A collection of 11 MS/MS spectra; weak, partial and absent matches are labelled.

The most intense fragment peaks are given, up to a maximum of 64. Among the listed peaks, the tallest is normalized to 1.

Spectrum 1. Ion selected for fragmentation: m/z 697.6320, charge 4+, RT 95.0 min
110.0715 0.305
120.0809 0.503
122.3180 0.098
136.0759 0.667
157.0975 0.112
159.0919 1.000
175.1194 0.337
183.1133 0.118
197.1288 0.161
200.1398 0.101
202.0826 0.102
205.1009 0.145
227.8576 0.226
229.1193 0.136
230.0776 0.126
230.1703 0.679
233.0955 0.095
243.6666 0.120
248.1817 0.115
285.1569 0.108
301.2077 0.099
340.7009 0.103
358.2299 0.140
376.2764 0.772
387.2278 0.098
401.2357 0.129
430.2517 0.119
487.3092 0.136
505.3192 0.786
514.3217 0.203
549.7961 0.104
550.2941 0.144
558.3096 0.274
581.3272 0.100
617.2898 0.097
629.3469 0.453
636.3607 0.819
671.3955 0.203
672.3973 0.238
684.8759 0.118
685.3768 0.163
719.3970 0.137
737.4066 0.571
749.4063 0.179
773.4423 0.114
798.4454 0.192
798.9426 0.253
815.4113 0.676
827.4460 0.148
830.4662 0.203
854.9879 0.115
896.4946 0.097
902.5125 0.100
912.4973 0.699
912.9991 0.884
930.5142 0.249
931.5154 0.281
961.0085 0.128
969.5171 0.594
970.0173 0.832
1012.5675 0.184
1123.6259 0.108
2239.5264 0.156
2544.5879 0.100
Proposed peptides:
* [TMT6plex]-QGVDADINGLRQVLDNLTMEK[TMT6plex] (99%)
Assignments: 912.9991 b(15)++ isotope | 970.0173 b(16)++ isotope | 636.3607 y(3) | 505.3192 y(2) | 376.2764 y(1) | 912.4973 b(15)++ | 230.1703 cleaved tag | 815.4113 b(6) | 969.5171 b(16)++ | 737.4066 y(4) | 629.3469 b(4) | 798.9426 b(13)++ isotope | 930.5142 y(14)++ | 514.3217 b(3) | 798.4454 b(13)++ | 685.3768 b(11)++ isotope | 358.2299 b(1) | 719.3970 y(4)-H2O | 487.3092 y(2)-H2O | 961.0085 b(16)-NH3++ | 684.8759 b(11)++ | 854.9879 b(14)++ | 285.1569 int. ING

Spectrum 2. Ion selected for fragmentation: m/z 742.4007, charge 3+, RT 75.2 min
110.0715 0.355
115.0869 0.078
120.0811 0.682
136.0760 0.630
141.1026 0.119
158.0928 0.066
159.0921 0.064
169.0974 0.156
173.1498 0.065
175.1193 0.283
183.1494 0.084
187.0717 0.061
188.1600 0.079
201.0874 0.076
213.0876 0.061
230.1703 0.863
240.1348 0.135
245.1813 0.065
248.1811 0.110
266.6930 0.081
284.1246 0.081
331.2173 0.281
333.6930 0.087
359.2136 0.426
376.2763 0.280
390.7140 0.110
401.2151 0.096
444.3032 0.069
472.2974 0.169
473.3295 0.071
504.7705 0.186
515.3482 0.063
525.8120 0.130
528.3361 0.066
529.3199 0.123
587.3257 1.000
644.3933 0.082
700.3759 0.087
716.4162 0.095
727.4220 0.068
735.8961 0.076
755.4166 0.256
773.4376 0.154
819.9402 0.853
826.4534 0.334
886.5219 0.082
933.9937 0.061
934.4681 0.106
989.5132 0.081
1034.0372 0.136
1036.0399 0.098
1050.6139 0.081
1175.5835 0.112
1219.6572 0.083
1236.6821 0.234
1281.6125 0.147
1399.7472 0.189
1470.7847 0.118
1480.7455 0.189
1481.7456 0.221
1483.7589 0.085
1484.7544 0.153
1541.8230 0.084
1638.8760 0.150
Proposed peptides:
* [TMT6plex]-EIDPAAYGEFLEERK[TMT6plex] (99%)
Assignments: 587.3257 b(3) | 230.1703 cleaved tag | 819.9402 y(12)++ | 120.0811 imm. F | 136.0760 imm. Y | 359.2136 b(1) | 826.4534 b(6) | 331.2173 y(3)++ | 376.2763 y(1) | 755.4166 b(5) | 1236.6821 y(8) | 1399.7472 y(9) | 472.2974 b(2) | 169.0974 int. PA | 773.4376 y(4)-NH3 | 1638.8760 y(12) | 240.1348 int. PAA | 525.8120 y(6)++ | 141.1026 int. PA-CO | 1470.7847 y(10) | 1175.5835 b(9) | 700.3759 y(9)++ | 1541.8230 y(11) | 1219.6572 y(8)-NH3 | 644.3933 y(3)-NH3 | 886.5219 y(5)-NH3 | 284.1246 int. DPA | 1050.6139 y(6) | 266.6930 y(2)++ | 989.5132 b(7) | 735.8961 y(10)++ | 444.3032 a(2) | 727.4220 a(5) | 515.3482 y(2)-NH3 | 933.9937 y(14)++ | 213.0876 int. DP | 187.0717 int. GE

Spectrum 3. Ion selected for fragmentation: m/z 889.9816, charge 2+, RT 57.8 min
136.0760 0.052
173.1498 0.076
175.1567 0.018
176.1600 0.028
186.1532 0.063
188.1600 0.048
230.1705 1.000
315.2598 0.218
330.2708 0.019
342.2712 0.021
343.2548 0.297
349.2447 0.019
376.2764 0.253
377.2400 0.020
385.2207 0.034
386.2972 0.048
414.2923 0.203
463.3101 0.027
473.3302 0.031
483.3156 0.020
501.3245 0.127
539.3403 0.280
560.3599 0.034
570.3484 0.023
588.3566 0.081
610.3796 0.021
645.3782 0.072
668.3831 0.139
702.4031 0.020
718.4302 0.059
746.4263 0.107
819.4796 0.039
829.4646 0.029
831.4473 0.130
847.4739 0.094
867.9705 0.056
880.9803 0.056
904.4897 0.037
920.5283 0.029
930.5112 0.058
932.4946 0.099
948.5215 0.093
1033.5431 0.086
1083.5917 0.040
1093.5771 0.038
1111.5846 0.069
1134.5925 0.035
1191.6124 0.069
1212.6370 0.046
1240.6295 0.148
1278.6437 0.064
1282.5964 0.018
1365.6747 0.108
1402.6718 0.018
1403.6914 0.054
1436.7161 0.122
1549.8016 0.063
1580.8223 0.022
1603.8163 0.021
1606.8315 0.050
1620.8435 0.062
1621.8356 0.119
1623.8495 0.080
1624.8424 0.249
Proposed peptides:
* [TMT6plex]-LASSGTTTYEYK[TMT6plex] (99%)
Assignments: 230.1705 cleaved tag | 343.2548 b(1) | 539.3403 y(2) | 376.2764 y(1) | 315.2598 a(1) | 414.2923 b(2) | 1240.6295 b(10) | 668.3831 y(3) | 831.4473 y(4) | 501.3245 b(3) | 1436.7161 y(11) | 1365.6747 y(10) | 746.4263 b(6) | 932.4946 y(5) | 847.4739 b(7) | 948.5215 b(8) | 1033.5431 y(6) | 588.3566 b(4) | 645.3782 b(5) | 1191.6124 y(8) | 1111.5846 b(9) | 1278.6437 y(9) | 718.4302 a(6) | 930.5112 b(8)-H2O | 880.9803 prec-H2O++ | 1403.6914 b(11) | 136.0760 imm. Y | 386.2972 a(2) | 1212.6370 a(10) | 1083.5917 a(9) | 819.4796 a(7) | 1093.5771 b(9)-H2O | 1134.5925 y(7) | 560.3599 a(4) | 473.3302 a(3) | 829.4646 b(7)-H2O | 920.5283 a(8) | 570.3484 b(4)-H2O | 483.3156 b(3)-H2O

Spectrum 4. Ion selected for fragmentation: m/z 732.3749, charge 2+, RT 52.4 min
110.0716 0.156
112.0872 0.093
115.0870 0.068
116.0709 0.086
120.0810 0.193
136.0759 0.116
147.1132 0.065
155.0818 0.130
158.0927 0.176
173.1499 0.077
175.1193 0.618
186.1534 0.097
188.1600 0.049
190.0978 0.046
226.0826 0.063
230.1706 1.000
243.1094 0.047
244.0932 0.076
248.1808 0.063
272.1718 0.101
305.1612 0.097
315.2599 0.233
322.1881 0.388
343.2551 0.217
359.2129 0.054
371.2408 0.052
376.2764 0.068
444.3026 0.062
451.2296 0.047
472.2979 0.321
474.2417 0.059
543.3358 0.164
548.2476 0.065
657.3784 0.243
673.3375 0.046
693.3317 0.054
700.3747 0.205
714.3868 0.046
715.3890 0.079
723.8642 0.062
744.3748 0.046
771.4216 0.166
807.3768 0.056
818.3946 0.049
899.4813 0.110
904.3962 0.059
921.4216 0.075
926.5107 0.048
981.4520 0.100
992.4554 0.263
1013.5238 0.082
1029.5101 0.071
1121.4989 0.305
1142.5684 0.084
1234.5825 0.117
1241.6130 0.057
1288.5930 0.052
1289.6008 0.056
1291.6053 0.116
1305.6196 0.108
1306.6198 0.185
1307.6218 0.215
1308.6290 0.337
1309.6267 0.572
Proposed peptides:
* [TMT6plex]-IEANNQNEFR (99%)
Assignments: 230.1706 cleaved tag | 175.1193 y(1) | 322.1881 y(2) | 472.2979 b(2) | 1121.4989 y(9) | 992.4554 y(8) | 657.3784 b(4) | 315.2599 a(1) | 343.2551 b(1) | 120.0810 imm. F | 158.0927 y(1)-NH3 | 771.4216 b(5) | 543.3358 b(3) | 899.4813 b(6) | 305.1612 y(2)-NH3 | 112.0872 imm. R-NH3 | 1142.5684 b(8) | 1013.5238 b(7) | 244.0932 int. NE | 921.4216 y(7) | 548.2476 y(4)-NH3 | 226.0826 int. NE-H2O | 723.8642 prec-NH3++ | 444.3026 a(2) | 904.3962 y(7)-NH3 | 807.3768 y(6) | 693.3317 y(5) | 451.2296 y(3) | 243.1094 int. NQ

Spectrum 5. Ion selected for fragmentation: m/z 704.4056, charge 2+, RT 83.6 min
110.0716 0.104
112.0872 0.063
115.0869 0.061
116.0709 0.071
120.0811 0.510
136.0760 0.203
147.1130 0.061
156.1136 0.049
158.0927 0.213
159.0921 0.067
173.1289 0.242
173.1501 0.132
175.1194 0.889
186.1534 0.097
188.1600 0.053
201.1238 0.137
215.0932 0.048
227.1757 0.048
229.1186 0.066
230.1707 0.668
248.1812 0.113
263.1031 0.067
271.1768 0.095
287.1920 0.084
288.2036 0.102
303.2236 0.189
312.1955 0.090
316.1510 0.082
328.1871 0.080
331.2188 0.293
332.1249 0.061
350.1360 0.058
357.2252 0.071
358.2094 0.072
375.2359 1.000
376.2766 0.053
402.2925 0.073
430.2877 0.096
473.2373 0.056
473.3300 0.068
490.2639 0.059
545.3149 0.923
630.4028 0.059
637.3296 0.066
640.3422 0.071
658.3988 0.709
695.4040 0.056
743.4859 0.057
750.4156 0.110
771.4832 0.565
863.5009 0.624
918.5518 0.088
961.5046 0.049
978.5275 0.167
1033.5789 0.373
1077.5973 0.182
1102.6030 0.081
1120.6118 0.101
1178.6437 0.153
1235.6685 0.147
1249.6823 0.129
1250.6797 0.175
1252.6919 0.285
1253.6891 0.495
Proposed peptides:
* [TMT6plex]-TVDLLFDSIR (99%)
Assignments: 375.2359 y(3) | 545.3149 b(3) | 175.1194 y(1) | 658.3988 b(4) | 230.1707 cleaved tag | 863.5009 y(7) | 771.4832 b(5) | 120.0811 imm. F | 1033.5789 b(7) | 331.2188 b(1) | 173.1289 int. SI-CO | 158.0927 y(1)-NH3 | 303.2236 a(1) | 1077.5973 y(9) | 978.5275 y(8) | 201.1238 int. SI | 750.4156 y(6) | 288.2036 y(2) | 1120.6118 b(8) | 430.2877 b(2) | 271.1768 y(2)-NH3 | 918.5518 b(6) | 316.1510 int. DSI | 1102.6030 b(8)-H2O | 328.1871 int. VDL | 402.2925 a(2) | 358.2094 y(3)-NH3 | 357.2252 y(3)-H2O | 263.1031 int. FD | 229.1186 int. DL | 637.3296 y(5) | 112.0872 imm. R-NH3 | 332.1249 int. FDS-H2O | 630.4028 a(4) | 490.2639 y(4) | 350.1360 int. FDS | 743.4859 a(5) | 695.4040 prec-H2O++ | 473.2373 y(4)-NH3 | 961.5046 y(8)-NH3 | 227.1757 int. LL

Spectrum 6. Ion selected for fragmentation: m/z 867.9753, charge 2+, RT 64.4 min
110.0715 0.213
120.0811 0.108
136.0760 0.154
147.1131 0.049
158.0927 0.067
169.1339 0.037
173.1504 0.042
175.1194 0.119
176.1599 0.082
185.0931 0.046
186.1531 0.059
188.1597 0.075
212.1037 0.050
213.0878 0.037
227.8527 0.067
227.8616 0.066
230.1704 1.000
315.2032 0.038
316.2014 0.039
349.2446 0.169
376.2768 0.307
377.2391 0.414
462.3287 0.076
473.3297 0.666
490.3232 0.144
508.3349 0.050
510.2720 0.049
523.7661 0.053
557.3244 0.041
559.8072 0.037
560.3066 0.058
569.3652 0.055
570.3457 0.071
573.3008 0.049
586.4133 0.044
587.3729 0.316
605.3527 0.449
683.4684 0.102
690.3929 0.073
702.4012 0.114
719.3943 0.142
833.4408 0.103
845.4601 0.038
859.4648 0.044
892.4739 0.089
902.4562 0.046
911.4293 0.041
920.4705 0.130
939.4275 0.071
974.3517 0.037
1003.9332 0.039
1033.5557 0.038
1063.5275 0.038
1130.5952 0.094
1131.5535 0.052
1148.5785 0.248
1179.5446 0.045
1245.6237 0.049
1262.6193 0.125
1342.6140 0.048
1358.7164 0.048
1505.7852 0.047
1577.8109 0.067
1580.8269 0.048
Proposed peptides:
* [TMT6plex]-FLDNNSIDNPK[TMT6plex] (99%)
Assignments: 230.1704 cleaved tag | 473.3297 y(2) | 605.3527 b(3) | 377.2391 b(1) | 587.3729 y(3) | 376.2768 y(1) | 1148.5785 b(8) | 349.2446 a(1) | 490.3232 b(2) | 719.3943 b(4) | 920.4705 b(6) | 1262.6193 b(9) | 702.4012 y(4) | 120.0811 imm. F | 833.4408 b(5) | 1130.5952 y(8) | 892.4739 a(6) | 462.3287 a(2) | 570.3457 y(3)-NH3 | 569.3652 y(3)-H2O | 1131.5535 b(8)-NH3 | 212.1037 int. NP | 1245.6237 y(9) | 1358.7164 y(10) | 902.4562 b(6)-H2O | 859.4648 prec-NH3++ | 1033.5557 b(7)

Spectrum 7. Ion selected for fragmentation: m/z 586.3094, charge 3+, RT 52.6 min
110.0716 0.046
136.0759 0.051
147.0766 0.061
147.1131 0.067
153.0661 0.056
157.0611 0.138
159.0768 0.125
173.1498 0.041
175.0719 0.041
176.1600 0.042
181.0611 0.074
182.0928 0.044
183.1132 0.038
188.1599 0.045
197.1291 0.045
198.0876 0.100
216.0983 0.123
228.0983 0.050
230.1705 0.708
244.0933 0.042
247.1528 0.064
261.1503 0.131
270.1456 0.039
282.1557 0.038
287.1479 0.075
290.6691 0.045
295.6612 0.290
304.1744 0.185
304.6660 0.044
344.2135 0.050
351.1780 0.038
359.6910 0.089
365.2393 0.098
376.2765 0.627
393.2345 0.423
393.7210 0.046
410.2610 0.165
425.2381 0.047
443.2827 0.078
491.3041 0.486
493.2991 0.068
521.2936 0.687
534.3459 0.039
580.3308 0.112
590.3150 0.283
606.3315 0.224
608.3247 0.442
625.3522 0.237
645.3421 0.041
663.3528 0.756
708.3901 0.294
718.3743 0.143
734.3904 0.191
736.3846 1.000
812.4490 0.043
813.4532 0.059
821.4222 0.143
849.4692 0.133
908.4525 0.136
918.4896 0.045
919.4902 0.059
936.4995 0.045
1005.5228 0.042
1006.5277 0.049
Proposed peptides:
* [TMT6plex]-YQSQLSSAGDDK[TMT6plex] (99%)
Assignments: 736.3846 b(4) | 663.3528 y(4) | 230.1705 cleaved tag | 521.2936 b(2) | 376.2765 y(1) | 491.3041 y(2) | 608.3247 b(3) | 393.2345 b(1) | 708.3901 a(4) | 590.3150 b(3)-H2O | 606.3315 y(3) | 734.3904 y(5) | 821.4222 y(6) | 718.3743 b(4)-H2O | 157.0611 int. SS-H2O | 908.4525 y(7) | 849.4692 b(5) | 159.0768 int. SA | 216.0983 int. QS | 580.3308 a(3) | 198.0876 int. QS-H2O | 365.2393 a(1) | 493.2991 a(2) | 147.0766 int. SS-CO | 136.0759 imm. Y | 1006.5277 b(7)-H2O isotope | 936.4995 b(6) | 918.4896 b(6)-H2O | 1005.5228 b(7)-H2O | 244.0933 int. AGD | 645.3421 y(4)-H2O | 175.0719 int. SS

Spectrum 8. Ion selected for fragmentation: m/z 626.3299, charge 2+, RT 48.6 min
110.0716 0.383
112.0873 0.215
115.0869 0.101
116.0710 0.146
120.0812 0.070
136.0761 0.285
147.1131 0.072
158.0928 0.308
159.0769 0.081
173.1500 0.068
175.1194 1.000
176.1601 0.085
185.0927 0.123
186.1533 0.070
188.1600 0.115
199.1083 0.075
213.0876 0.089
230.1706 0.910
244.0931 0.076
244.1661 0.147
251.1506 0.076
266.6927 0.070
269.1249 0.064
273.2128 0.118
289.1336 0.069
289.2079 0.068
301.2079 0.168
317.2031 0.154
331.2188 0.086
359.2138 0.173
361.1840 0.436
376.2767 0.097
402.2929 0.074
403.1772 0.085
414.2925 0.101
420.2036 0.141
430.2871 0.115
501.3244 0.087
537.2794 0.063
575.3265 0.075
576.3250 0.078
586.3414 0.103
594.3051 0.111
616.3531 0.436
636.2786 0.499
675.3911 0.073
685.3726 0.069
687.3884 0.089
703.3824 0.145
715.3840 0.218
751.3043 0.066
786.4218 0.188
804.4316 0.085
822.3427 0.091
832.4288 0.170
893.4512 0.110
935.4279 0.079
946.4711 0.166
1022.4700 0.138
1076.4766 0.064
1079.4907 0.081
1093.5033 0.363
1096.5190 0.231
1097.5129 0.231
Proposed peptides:
* [TMT6plex]-ELNEAYQR (98%)
Assignments: 175.1194 y(1) | 230.1706 cleaved tag | 158.0928 y(1)-NH3 | 136.0761 imm. Y | 715.3840 b(4) | 112.0873 imm. R-NH3 | 786.4218 b(5) | 359.2138 b(1) | 893.4512 y(7) | 586.3414 b(3) | 687.3884 a(4) | 331.2188 a(1) | 537.2794 y(4)

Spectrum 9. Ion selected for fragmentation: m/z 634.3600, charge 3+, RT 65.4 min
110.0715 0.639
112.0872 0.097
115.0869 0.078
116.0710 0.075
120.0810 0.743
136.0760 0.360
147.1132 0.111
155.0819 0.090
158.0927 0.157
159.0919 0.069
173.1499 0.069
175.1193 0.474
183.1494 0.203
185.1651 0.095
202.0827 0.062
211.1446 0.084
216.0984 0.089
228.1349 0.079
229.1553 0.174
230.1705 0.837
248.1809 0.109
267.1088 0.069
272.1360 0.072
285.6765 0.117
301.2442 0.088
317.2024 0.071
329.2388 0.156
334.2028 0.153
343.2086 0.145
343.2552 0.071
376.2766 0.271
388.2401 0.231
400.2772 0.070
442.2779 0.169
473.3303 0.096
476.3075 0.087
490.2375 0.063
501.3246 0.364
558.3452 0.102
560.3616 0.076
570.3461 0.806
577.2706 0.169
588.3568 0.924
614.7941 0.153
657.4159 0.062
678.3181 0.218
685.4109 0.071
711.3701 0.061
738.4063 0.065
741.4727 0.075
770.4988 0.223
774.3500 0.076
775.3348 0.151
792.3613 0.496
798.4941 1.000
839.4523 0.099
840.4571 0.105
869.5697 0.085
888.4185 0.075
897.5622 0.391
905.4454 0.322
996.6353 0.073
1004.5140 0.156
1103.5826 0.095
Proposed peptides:
* [TMT6plex]-SAISPIVVINTSNSNR (99%)
Assignments: 798.4941 b(6) | 588.3568 b(4) | 230.1705 cleaved tag | 570.3461 b(4)-H2O | 792.3613 y(7) | 175.1193 y(1) | 897.5622 b(7) | 501.3246 b(3) | 905.4454 y(8) | 388.2401 b(2) | 770.4988 a(6) | 678.3181 y(6) | 183.1494 int. PI-CO | 577.2706 y(5) | 158.0927 y(1)-NH3 | 1004.5140 y(9) | 775.3348 y(7)-NH3 | 112.0872 imm. R-NH3 | 473.3303 a(3) | 1103.5826 y(10) | 216.0984 int. NT | 869.5697 a(7) | 211.1446 int. PI | 228.1349 int. IN | 774.3500 y(7)-H2O | 560.3616 a(4) | 888.4185 y(8)-NH3 | 996.6353 b(8) | 272.1360 y(2)-NH3 | 685.4109 b(5) | 317.2024 b(1) | 490.2375 y(4) | 202.0827 int. SN | 657.4159 a(5)

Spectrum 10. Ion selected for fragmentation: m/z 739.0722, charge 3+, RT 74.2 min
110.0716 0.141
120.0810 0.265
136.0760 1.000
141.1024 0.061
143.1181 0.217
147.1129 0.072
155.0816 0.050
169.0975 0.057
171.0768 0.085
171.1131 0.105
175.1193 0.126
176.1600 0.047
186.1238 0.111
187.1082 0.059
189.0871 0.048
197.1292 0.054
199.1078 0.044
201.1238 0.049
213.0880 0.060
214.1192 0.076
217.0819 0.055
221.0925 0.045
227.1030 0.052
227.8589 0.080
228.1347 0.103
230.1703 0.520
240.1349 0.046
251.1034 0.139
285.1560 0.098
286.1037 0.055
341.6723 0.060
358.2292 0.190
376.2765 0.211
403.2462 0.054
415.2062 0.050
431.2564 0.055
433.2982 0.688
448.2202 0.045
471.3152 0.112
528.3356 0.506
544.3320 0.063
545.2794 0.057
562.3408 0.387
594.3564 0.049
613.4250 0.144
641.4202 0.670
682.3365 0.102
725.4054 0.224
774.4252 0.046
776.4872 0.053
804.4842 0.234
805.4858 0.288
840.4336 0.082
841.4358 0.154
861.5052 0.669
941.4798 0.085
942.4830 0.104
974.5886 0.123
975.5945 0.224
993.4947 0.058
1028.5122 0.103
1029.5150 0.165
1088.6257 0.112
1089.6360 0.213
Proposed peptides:
* [TMT6plex]-QLGLYGLNVSTDYEGK[TMT6plex] (99%)
Assignments: 136.0760 imm. Y | 433.2982 y(2) | 641.4202 b(4) | 861.5052 b(6) | 230.1703 cleaved tag | 528.3356 b(3) | 562.3408 y(3) | 804.4842 b(5) | 725.4054 y(4) | 143.1181 int. LG-CO | 376.2765 y(1) | 358.2292 b(1) | 613.4250 a(4) | 974.5886 b(7) | 471.3152 b(2) | 1088.6257 b(8) | 186.1238 int. NV-CO | 171.1131 int. LG | 228.1347 int. LN | 1028.5122 y(7) | 285.1560 int. GLN | 171.0768 int. ST-H2O | 941.4798 y(6) | 840.4336 y(5) | 214.1192 int. NV | 544.3320 y(3)-H2O | 187.1082 int. VS | 169.0975 int. VS-H2O | 217.0819 int. TD | 776.4872 a(5) | 189.0871 int. ST | 448.2202 int. YGLN | 221.0925 int. YG

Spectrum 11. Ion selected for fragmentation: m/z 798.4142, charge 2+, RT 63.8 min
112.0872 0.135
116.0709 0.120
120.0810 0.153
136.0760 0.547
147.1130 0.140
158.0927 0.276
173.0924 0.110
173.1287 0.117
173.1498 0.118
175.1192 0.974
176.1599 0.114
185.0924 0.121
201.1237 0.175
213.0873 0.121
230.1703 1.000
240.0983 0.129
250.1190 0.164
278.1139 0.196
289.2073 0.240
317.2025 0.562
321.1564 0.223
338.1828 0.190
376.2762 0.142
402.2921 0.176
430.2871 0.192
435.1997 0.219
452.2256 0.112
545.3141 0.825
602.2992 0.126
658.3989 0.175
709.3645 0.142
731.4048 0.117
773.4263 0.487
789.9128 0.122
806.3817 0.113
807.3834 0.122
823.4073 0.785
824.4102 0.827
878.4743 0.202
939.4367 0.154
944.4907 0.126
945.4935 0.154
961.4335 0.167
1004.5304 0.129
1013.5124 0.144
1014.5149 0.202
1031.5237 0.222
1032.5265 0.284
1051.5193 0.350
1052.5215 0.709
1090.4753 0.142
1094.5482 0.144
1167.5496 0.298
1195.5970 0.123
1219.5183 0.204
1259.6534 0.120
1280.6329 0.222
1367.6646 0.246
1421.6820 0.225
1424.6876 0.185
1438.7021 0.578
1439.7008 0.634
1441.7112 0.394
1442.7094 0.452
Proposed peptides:
* [TMT6plex]-SLDLDNGSINYR (50%)
* [TMT6plex]-SIDLDNGSINYR (50%)
These differ only by I and L, which have the same mass.
Assignments (best match): 230.1703 cleaved tag | 175.1192 y(1) | 824.4102 y(7) isotope | 545.3141 b(3) | 823.4073 y(7) | 317.2025 b(1) | 136.0760 imm. Y | 773.4263 b(5) | 1051.5193 y(9) | 1032.5265 b(8) isotope | 158.0927 y(1)-NH3 | 289.2073 a(1) | 321.1564 y(2)-NH3 | 1031.5237 b(8) | 435.1997 y(3)-NH3 | 278.1139 int. NY | 430.2871 b(2) | 338.1828 y(2) | 402.2921 a(2) | 201.1237 int. SI | 658.3989 b(4) | 250.1190 int. NY-CO | 1013.5124 b(8)-H2O | 709.3645 y(6) | 112.0872 imm. R-NH3 | 944.4907 b(7) | 173.1287 int. SI-CO | 806.3817 y(7)-NH3 | 452.2256 y(3)

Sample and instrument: The analysed material came from Drosophila melanogaster. Experimental condition: extract: iPOND streptavidin pull-down of EdU-labelled nascent chromatin; multiplexed conditions: EdU pulse and thymidine chase replicates. The enzyme used for digestion was trypsin. Precursors were fragmented using HCD.